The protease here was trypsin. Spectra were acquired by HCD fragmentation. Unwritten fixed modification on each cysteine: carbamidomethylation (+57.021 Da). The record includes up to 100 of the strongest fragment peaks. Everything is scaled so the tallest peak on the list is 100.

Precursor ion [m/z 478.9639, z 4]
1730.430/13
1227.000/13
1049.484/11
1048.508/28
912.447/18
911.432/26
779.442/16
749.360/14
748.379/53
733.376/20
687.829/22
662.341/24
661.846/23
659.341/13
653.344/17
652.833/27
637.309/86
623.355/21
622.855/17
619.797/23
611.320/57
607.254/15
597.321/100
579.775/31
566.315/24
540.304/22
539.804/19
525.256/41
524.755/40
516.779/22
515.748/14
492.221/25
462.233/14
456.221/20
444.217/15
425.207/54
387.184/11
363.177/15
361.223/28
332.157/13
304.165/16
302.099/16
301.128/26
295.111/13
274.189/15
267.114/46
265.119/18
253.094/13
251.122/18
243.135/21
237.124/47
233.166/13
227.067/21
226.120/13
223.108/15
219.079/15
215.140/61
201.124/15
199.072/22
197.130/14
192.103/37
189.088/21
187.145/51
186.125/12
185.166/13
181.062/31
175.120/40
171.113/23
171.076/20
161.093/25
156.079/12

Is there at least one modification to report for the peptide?
Nope.

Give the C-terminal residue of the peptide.
Arginine, R.

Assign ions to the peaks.
175.120 y1, 361.223 y3, 611.320 y5, 748.379 y6, 911.432 y7, 456.221 y7++, 1048.508 y8, 524.755 y8++, 637.309 y10++, 425.207 y10+++, 687.829 y11++, 515.748 y8-H2O++, 579.775 y9-H2O++, 227.067 b2-H2O, 363.177 internal-PQH, 525.256 y8++ iso1

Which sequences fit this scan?
EDMYTPQHYHSYVSR [98%]